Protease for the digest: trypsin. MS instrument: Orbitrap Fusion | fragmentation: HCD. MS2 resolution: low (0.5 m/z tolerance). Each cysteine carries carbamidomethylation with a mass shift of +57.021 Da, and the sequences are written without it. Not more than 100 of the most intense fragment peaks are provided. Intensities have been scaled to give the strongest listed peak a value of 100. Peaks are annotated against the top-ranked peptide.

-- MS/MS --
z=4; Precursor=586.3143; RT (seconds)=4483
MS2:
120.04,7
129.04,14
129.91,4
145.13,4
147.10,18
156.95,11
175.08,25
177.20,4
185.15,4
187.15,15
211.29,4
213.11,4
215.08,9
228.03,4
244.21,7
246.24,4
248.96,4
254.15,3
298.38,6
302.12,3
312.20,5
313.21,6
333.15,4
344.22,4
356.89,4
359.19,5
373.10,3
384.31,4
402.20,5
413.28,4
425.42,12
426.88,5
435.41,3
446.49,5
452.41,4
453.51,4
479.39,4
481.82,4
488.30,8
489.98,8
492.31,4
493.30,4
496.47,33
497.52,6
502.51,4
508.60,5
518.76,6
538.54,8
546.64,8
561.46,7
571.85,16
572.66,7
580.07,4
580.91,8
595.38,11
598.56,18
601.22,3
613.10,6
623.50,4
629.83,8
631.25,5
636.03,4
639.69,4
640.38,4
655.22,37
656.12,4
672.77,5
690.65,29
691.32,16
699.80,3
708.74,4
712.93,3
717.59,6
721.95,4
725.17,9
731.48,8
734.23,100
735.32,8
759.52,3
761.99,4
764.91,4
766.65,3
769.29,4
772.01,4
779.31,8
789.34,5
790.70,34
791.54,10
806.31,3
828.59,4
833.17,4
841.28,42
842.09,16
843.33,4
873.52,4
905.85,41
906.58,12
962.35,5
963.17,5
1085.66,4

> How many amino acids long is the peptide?
Peptide length = 22 residues.

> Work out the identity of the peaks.
a_2 (147.10), y_1 or b_2 (175.08), y_2 (312.20), y_3 (425.42), y_13 3+ (489.98), y_4 (496.47), y_4 M+1 (497.52), y_5 (595.38), y_11 2+ (655.22), y_12 2+ (690.65), y_6-NH3 (691.32), y_13-H2O 2+ (725.17), y_13 2+ (734.23), y_14 2+ (790.70), y_15 2+ (841.28), y_16 2+ (905.85)

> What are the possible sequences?
SSSGTIETLSAITRDDLVALHR - confident